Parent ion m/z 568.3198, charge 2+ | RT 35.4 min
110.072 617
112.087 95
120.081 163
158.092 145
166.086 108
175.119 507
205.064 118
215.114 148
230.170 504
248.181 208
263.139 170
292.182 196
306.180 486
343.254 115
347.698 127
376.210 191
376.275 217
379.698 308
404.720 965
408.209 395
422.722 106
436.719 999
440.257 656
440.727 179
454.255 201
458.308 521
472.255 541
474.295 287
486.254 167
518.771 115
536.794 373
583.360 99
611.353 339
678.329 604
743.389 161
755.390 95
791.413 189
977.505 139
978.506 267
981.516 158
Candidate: (+229.16)-FEGDILGR, fairly high
Molecular formula: C48[13C]4H83N12[15N]O15 | Error: +1.3 ppm | Intensity explained: 24% | Bonds covered: 3 of 7 | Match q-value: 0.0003 | Precursor neutral mass: 1134.625 Da | Residues the ladder does not order: F1-D4, L6-G7
Fragment annotation: b_4+ at 678.329, y_4+ at 458.308, y_1+ at 175.119, cleaved tag at 230.170, b_5+ at 791.413, immonium F at 120.081, y_2-NH3+ at 215.114, y_1-NH3+ at 158.092, immonium R-NH3 at 112.087

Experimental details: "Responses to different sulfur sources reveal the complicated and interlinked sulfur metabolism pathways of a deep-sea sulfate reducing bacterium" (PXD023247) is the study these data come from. The sample under study is from Oceanidesulfovibrio marinus. Recorded for this sample: run type: fraction series; strain: CS1; material: cells. The proteins were cleaved with trypsin. Instrument: Q Exactive Plus (fragmentation by HCD).